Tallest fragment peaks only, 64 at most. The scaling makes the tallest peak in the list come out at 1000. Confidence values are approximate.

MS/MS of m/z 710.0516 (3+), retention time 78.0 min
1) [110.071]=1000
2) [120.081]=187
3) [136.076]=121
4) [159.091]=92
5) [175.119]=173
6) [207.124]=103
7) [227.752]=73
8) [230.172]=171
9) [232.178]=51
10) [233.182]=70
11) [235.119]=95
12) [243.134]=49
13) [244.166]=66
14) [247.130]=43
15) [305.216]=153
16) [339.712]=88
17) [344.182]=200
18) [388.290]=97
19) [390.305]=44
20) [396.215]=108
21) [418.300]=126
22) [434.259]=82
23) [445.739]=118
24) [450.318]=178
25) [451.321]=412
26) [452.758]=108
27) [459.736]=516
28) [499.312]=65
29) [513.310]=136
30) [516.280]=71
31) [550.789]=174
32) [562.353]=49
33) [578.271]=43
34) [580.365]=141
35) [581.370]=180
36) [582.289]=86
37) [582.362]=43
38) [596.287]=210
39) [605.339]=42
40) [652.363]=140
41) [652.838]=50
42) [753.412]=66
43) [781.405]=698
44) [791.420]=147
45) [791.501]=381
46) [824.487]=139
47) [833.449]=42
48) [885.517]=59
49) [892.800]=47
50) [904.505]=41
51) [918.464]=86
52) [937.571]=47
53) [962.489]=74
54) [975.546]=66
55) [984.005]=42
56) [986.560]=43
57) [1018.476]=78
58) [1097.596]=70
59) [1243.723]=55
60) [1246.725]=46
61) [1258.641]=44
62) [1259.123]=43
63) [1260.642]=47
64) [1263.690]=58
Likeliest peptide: (+304.21)-EFAEHIC(+57.02)LLMEK(+304.21)
Estimated confidence: 99%
Close rivals: nothing close
Chemical formula: C83[13C]14H156N18[15N]4O26S2 | Monoisotopic mass: 2127.1354 Da | Precursor error: -1.1 ppm | Matched intensity: 49% | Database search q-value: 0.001 | Protein: N-acylneuraminate cytidylyltransferase (CMAS, Q8NFW8) | Neutral mass: 2127.133 Da | Order not fixed by the main ion series: F2-A3, L9-M10
Labelled peaks: y1+ 451.321, y2+ 580.365, y4+ 824.487, y5+ 937.571, y6+ 1097.596, b1+ 434.259, b3+ 652.363, b4+ 781.405, b5+ 918.464, b5++ 459.736, b6++ 516.280, b7++ 596.287, b8++ 652.838, y2-H2O+ 562.353, a4+ 753.412, H immonium 110.071, F immonium 120.081, whole tag 305.216

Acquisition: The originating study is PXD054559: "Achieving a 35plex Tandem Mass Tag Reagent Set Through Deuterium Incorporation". The biological material was derived from Homo sapiens. The digest was prepared with trypsin. The experiment used HCD for fragmentation.